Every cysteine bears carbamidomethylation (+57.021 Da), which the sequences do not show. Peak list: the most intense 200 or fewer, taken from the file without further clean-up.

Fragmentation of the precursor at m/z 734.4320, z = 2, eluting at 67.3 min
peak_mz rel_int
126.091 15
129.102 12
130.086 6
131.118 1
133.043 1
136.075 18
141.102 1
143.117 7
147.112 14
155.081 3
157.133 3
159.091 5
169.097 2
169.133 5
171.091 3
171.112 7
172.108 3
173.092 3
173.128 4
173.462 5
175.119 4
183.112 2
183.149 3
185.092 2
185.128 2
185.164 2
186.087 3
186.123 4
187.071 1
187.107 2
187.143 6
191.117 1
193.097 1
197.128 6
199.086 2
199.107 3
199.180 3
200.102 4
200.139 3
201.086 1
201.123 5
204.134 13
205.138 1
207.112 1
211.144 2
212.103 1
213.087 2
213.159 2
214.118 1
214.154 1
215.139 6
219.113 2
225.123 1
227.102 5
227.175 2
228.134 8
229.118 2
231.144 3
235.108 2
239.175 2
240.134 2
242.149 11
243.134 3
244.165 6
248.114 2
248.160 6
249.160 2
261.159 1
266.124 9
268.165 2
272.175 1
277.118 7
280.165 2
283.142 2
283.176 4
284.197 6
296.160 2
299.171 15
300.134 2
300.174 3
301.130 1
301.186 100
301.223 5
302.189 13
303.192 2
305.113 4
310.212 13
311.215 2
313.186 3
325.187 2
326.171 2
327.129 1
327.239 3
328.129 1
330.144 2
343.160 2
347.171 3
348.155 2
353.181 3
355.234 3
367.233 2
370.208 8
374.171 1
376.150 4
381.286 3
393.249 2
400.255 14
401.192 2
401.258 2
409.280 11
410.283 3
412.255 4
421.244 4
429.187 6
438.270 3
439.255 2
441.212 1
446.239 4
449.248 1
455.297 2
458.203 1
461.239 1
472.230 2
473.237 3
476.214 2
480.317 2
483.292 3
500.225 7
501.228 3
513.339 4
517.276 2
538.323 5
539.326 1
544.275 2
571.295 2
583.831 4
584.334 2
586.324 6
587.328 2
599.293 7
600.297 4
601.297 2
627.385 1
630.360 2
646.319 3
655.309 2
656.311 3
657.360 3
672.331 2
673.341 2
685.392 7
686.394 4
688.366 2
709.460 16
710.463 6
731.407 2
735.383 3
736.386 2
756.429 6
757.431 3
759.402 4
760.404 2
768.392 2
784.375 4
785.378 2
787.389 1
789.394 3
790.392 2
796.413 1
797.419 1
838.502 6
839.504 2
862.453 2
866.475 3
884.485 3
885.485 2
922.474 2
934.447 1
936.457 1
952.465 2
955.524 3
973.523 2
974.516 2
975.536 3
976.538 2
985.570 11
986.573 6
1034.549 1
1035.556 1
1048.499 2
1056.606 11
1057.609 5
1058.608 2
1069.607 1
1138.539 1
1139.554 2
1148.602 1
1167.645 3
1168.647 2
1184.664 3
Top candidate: LGIQAFEPVLVPGK
Chance of being right: 99%
Molecular formula: C70H114N16O18
Observed mass: 1466.849 Da
Residues the ladder does not order: L1-G2, P8-V9
Matched peaks: 129.102 = y1-H2O, 130.086 = y1-NH3, 143.117 = a2, 147.112 = y1, 171.112 = b2, 186.123 = y2-H2O, 187.107 = y2-NH3, 204.134 = y2, 205.138 = y2 iso1, 283.176 = y3-H2O, 284.197 = b3, 299.171 = int GIQ, 300.174 = int GIQ iso1, 301.186 = y3, 302.189 = y3 iso1, 303.192 = y3 iso2, 310.212 = int PVL, 311.215 = int PVL iso1, 313.186 = int IQA, 326.171 = int EPV, 330.144 = int AFE-H2O, 347.171 = int QAF, 348.155 = int AFE, 355.234 = y7 2+, 367.233 = int LVPG, 370.208 = int GIQA, 374.171 = int FEP, 400.255 = y4, 401.258 = y4 iso1, 409.280 = int PVLV, 410.283 = int PVLV iso1, 412.255 = b4, 439.255 = int EPVL, 455.297 = a5, 473.237 = int FEPV, 476.214 = int QAFE, 483.292 = b5, 513.339 = y5, 583.831 = y11-H2O 2+, 584.334 = y11-H2O 2+ iso1, 630.360 = b6, 709.460 = y7, 710.463 = y7 iso1, 731.407 = a7, 759.402 = b7, 760.404 = b7 iso1, 838.502 = y8, 839.504 = y8 iso1, 955.524 = b9, 985.570 = y9, 986.573 = y9 iso1, 1056.606 = y10, 1057.609 = y10 iso1, 1058.608 = y10 iso2, 1167.645 = y11-NH3, 1168.647 = y11-NH3 iso1, 1184.664 = y11

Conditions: Protease: trypsin. The mass spectrometer used was Orbitrap Fusion, with HCD as the fragmentation method.